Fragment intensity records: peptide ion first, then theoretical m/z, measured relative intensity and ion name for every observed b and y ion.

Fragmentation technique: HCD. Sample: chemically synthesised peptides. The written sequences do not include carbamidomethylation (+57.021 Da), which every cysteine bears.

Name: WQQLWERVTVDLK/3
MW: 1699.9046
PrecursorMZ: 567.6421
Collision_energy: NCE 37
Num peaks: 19
147.113 691 y1
260.197 999 y2
315.145 123 b2
375.224 123 y3
415.758 12 y7^2
443.204 37 b3
474.292 12 y4
480.280 37 y8^2
556.288 12 b4
573.319 62 y9^2
575.340 49 y5
629.861 49 y10^2
674.408 12 y6
693.891 111 y11^2
757.920 62 y12^2
830.509 37 y7
959.552 136 y8
1145.631 99 y9
1258.715 37 y10

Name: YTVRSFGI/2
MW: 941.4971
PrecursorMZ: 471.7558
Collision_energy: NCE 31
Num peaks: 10
132.102 160 y1
189.123 160 y2
265.118 100 b2
520.288 50 b4
579.325 270 y5
607.320 90 b5
678.393 989 y6
754.388 110 b6
779.441 999 y7
811.410 320 b7

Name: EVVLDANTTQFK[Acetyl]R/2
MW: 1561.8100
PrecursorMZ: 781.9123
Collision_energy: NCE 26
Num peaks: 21
175.119 130 y1
229.118 569 b2
328.187 639 b3
345.224 110 y2
441.271 70 b4
492.293 230 y3
504.267 20 y8^2
556.298 90 b5
618.323 110 y10^2
620.352 160 y4
627.335 70 b6
667.857 120 y11^2
721.399 250 y5
822.447 300 y6
842.425 20 b8
936.490 529 y7
1007.527 529 y8
1122.554 999 y9
1218.600 70 b11
1235.638 659 y10
1334.706 180 y11

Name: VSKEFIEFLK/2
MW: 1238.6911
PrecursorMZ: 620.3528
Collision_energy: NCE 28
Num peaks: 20
147.113 180 y1
187.108 90 b2
260.197 110 y2
315.203 70 b3
407.265 140 y3
444.245 160 b4
490.758 20 b8^2
527.303 839 y8^2
536.308 130 y4
570.819 999 y9^2
591.314 50 b5
649.392 150 y5
704.398 60 b6
796.460 430 y6
833.440 70 b7
925.503 699 y7
980.509 80 b8
1053.598 200 y8
1093.593 60 b9
1140.630 140 y9

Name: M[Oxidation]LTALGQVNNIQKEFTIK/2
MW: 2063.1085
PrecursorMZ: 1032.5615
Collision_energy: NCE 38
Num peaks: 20
147.113 210 y1
260.197 130 y2
261.127 999 b2
361.245 160 y3
362.174 330 b3
433.212 200 b4
508.313 180 y4
546.296 50 b5
603.317 30 b6
637.356 150 y5
667.377 30 y11^2
731.376 20 b7
765.451 230 y6
893.509 130 y7
1006.593 80 y8
1120.636 60 y9
1234.679 140 y10
1333.747 70 y11
1518.828 140 y13
1631.911 30 y14

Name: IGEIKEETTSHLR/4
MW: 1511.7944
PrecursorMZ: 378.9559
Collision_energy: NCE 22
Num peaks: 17
171.113 20 b2
175.119 10 y1
213.135 20 y3^2
256.651 20 y4^2
288.203 20 y2
300.155 10 b3
307.174 10 y5^2
357.698 20 y6^2
405.223 90 y10^3
425.262 30 y3
448.237 40 y11^3
467.244 999 y12^3
486.741 40 y8^2
512.294 50 y4
550.788 60 y9^2
607.330 50 y10^2
613.342 20 y5

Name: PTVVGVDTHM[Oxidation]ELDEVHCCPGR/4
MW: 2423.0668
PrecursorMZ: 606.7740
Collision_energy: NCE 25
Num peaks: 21
199.108 250 b2
298.176 139 b3
393.660 111 y6^2
397.245 83 b4
443.195 194 y7^2
507.716 83 y8^2
586.245 666 y14^3
649.254 139 y5
657.610 83 y16^3
668.361 166 b7
676.617 805 y17^3
686.293 28 y11^2
709.640 999 y18^3
742.663 805 y19^3
759.810 111 y12^2
770.353 166 b14^2
776.345 527 y20^3
786.313 55 y6
936.377 111 y15^2
1014.424 83 y8
1063.956 111 y18^2

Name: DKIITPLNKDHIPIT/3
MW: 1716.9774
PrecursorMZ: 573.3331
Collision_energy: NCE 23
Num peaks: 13
120.066 222 y1
244.129 333 b2
330.202 999 y3
357.213 222 b3
470.297 111 b4
571.345 111 b5
574.327 222 y10^2
624.851 222 y11^2
638.356 222 b11^2
681.393 555 y12^2
694.898 999 b12^2
737.935 555 y13^2
799.967 333 b14^2

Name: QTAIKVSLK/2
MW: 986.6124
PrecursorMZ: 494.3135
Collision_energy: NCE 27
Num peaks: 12
147.113 642 y1
230.114 357 b2
260.197 143 y2
347.229 214 y3
379.760 143 y7^2
430.284 214 y8^2
446.297 285 y4
574.392 642 y5
687.476 357 y6
758.513 999 y7
841.514 71 b8
859.561 214 y8

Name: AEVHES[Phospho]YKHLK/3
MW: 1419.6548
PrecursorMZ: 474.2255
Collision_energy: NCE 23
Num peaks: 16
147.113 60 y1
201.087 380 b2
260.197 40 y2
300.155 30 b3
344.711 120 y5^2
397.256 50 y3
428.210 20 y6^2
437.214 40 b4
492.731 30 y7^2
561.261 360 y8^2
566.257 20 b5
581.240 20 b9^2
610.795 999 y9^2
637.782 80 b10^2
675.316 190 y10^2
733.255 20 b6